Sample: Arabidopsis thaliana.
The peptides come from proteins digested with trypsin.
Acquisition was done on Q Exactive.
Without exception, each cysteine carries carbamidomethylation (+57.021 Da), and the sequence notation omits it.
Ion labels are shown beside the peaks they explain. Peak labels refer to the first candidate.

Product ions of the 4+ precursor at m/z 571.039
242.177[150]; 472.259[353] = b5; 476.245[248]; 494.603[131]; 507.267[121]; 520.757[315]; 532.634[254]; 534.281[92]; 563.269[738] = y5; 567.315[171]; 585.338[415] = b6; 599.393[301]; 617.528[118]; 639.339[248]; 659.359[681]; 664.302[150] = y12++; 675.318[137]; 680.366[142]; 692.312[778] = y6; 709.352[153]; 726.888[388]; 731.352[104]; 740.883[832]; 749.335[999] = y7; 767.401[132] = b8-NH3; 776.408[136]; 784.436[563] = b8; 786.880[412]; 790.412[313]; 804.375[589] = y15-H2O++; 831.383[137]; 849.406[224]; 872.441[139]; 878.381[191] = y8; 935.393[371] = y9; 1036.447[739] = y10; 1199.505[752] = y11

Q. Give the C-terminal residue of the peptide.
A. Lysine, written K.

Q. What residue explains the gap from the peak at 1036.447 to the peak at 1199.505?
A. That is a gap of 163.058, so it matches tyrosine (Y) (residue mass 163.063).

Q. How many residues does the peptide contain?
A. Length: 22 residues.

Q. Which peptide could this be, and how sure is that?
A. AKANSLAQLGKYTGEGESEEAK
Reliability: 99%

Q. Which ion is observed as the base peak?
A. What appears at m/z 749.335 is y7, namely the last 7 residues (GESEEAK), charge 1+.

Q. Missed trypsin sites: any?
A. 2, C-terminal to K2 and K11.

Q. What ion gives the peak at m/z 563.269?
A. Assignment for m/z 563.269: y5, i.e. the last 5 residues (SEEAK), charge 1+.

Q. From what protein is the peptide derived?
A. Fructose-bisphosphate aldolase 1, chloroplastic (FBA1, Q9SJU4), residues 368 to 389; it is shared, with other genes numbering 2.